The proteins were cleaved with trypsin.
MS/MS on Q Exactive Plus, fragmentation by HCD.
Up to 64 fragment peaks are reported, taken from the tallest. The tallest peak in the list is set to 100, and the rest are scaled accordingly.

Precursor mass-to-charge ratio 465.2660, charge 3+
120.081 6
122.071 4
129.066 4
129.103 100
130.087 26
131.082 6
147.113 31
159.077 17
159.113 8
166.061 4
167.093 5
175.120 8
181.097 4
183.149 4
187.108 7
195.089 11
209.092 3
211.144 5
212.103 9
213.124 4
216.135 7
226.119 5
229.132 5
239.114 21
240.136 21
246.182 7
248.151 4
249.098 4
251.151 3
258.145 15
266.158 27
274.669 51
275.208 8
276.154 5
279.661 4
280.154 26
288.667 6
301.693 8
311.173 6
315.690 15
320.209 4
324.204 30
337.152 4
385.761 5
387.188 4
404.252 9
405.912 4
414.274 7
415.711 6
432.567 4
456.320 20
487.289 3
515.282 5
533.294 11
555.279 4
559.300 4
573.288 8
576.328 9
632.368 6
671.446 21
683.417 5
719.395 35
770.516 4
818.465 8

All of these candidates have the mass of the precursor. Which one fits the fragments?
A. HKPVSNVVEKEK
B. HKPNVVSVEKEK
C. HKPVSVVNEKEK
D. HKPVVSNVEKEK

HKPNVVSVEKEK, choice B. Matching b and y ions: 6 for A, 9 for B, 5 for C and 6 for D.

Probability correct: 99%
What each peak is: 129.103: y1-H2O, 130.087: y1-NH3, 147.113: y1, 248.151: b2-H2O, 258.145: y2-H2O, 276.154: y2, 279.661: b5-H2O++, 280.154: b5-NH3++, 288.667: b5++, 311.173: internal PNV, 387.188: internal EKE, 404.252: y3, 515.282: y4-H2O, 533.294: y4, 559.300: b5-NH3, 576.328: b5, 632.368: y5, 719.395: y6, 818.465: y7